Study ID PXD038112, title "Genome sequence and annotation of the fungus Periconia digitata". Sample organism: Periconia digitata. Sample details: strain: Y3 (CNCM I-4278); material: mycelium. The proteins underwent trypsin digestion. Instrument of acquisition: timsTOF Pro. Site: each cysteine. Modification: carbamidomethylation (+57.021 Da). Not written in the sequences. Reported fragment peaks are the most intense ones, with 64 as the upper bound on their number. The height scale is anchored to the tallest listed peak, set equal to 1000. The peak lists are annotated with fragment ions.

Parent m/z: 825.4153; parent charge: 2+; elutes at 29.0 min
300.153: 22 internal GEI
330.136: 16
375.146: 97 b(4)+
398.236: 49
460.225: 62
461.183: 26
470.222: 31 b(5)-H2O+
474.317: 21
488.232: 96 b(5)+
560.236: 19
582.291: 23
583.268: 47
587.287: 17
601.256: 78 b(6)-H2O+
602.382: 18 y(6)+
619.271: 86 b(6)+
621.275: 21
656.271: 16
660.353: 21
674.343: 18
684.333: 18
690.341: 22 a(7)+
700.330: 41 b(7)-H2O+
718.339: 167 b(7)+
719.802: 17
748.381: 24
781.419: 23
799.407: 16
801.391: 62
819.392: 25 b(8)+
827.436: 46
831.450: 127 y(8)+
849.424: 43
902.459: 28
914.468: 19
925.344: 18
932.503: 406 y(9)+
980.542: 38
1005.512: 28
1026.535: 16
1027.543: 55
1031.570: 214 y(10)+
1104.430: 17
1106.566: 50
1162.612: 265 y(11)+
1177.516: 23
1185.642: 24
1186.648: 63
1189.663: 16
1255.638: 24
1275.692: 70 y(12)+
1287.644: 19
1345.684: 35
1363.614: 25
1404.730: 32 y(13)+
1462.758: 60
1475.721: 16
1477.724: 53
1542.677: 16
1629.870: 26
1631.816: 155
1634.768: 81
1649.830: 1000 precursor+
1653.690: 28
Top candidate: STGEIMVTNDGATILK (90%)
Modifications: none | Calculated mass: 1648.8342 Da | Precursor mass error: -11.0 ppm | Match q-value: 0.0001 | Source protein: T-complex protein 1 subunit beta (PDIGIT_LOCUS14949, A0A9W4XRN8) | Organism: Periconia digitata